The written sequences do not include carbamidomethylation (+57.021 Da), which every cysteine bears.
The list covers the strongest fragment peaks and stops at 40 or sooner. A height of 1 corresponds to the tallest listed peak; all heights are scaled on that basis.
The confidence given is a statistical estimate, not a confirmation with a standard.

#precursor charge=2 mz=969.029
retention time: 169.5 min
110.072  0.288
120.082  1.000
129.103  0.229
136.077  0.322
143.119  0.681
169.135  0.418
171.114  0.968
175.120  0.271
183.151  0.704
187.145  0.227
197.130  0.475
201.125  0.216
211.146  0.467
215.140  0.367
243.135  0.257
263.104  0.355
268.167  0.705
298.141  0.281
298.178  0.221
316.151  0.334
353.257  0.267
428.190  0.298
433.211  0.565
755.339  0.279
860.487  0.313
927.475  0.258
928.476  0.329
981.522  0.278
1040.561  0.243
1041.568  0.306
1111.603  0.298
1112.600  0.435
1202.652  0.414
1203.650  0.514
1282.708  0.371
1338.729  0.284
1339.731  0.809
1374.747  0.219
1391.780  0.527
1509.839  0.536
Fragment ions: 110.072 (H immonium) | 120.082 (F immonium) | 143.119 (a2) | 171.114 (b2) | 298.178 (int PVT) | 428.190 (y4) | 433.211 (b4) | 755.339 (y7) | 981.522 (y9) | 1374.747 (y13-NH3) | 1391.780 (y13) | 1509.839 (b14)
Proposed sequence: AVFDLPVTILINNVGQSH [60%]
Measured neutral mass: 1936.043 Da

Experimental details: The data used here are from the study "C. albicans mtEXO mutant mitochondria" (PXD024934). Sample source (organism): Candida albicans. Conditions of this sample: material: isolated mitochondria; extract: FASP trypsin digest. The protein sample was treated with trypsin for digestion. Instrument: LTQ Orbitrap Elite (fragmentation by HCD).